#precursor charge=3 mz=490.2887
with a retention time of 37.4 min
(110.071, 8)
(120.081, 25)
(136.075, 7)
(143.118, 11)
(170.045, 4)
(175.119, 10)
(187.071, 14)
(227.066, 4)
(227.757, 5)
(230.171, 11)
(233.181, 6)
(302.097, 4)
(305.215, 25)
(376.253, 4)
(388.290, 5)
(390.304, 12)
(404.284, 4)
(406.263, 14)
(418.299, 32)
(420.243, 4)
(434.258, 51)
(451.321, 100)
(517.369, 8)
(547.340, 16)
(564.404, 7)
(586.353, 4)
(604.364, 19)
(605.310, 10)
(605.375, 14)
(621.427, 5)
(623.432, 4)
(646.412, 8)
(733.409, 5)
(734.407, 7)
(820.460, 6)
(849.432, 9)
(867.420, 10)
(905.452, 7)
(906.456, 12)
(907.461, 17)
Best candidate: (+304.21)-ELGEDGLK(+304.21)
How sure: 99%
Runners-up: none
Modifications: a TMTpro tag on the N-terminus and a TMTpro tag on K8
Chemical formula: C52[13C]14H111N11[15N]4O21
Mass error: +0.9 ppm
Bonds covered: 7 of 7
Protein match: Aldehyde dehydrogenase X, mitochondrial (ALDH1B1, P30837)
Position in protein: 493-500
Residues whose order the peaks leave open: none
Matched peaks: 451.321 y1, 434.258 b1, 305.215 whole tag, 604.364 b3, 547.340 b2, 187.071 internal-GE, 406.263 a1, 905.452 b6, 564.404 y2, 621.427 y3, 733.409 b4, 302.097 internal-GED, 586.353 b3-H2O

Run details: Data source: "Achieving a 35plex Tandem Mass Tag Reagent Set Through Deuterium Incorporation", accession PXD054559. The sample analysed here came from Homo sapiens. The sample: material: cells. Proteins were proteolysed with trypsin. The spectra were recorded with HCD fragmentation.